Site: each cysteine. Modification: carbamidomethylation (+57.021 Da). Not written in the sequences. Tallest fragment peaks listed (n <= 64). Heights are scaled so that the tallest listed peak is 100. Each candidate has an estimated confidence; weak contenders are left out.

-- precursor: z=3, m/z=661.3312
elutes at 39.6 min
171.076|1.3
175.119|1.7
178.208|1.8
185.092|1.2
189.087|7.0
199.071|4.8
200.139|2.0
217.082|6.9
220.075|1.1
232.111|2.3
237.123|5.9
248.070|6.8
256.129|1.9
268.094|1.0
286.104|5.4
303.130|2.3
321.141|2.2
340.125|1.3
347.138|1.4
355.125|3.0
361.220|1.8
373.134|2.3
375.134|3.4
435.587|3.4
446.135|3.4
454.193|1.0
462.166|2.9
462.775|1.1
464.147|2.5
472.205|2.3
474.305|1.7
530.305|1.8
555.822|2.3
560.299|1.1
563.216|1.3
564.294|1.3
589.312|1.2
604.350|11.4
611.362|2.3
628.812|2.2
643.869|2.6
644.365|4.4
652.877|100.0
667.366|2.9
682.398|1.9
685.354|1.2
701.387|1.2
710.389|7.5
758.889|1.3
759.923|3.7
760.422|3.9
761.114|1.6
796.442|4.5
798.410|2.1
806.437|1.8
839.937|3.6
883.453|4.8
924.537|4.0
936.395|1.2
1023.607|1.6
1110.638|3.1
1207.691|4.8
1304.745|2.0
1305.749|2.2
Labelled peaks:
* 175.12 = y1
* 361.22 = y3
* 474.31 = y4
* 611.36 = y5
* 682.40 = y6
* 796.44 = y7
* 924.54 = y8
* 462.78 = y8^2+
* 1023.61 = y9
* 1110.64 = y10
* 555.82 = y10^2+
* 1207.69 = y11
* 604.35 = y11^2+
* 1304.75 = y12
* 652.88 = y12^2+
* 710.39 = y13^2+
* 759.92 = y14^2+
* 839.94 = y15^2+
* 560.30 = y15^3+
* 883.45 = y16^2+
* 217.08 = b2
* 464.15 = b4
* 563.22 = b5
* 643.87 = y12-18^2+
* 644.37 = y12-17^2+
* 701.39 = y13-18^2+
* 199.07 = b2-18
* 286.10 = b3-18
* 446.14 = b4-18
* 189.09 = a2
* 185.09 = internal PS
* 220.08 = internal SC-28
* 248.07 = internal SC
* 347.14 = internal SCV
* 375.13 = internal CVD
* 462.17 = internal SCVD
* 760.42 = y14^2+ isotope
* 1305.75 = y12 isotope
Best match: DTSCVDPPSVKNAHIVSR
Confidence in the match: 99%
PTMs: only the fixed ones; Elemental formula: C82H136N26O29S; Monoisotopic mass: 1980.9687 Da; Error: +1.5 ppm; Explained intensity: 81%; Bonds covered: 15 of 17; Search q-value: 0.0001; Stretches of unproven order: D1-T2, V16-S17

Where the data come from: Sample origin: Macaca mulatta. Recorded for this sample: material: depleted plasma; health: cortical injury of primary motor cortex; time: 14 days after injury (before second infusion). Proteolytic enzyme: trypsin. MS instrument: Orbitrap Fusion Lumos | fragmentation: HCD.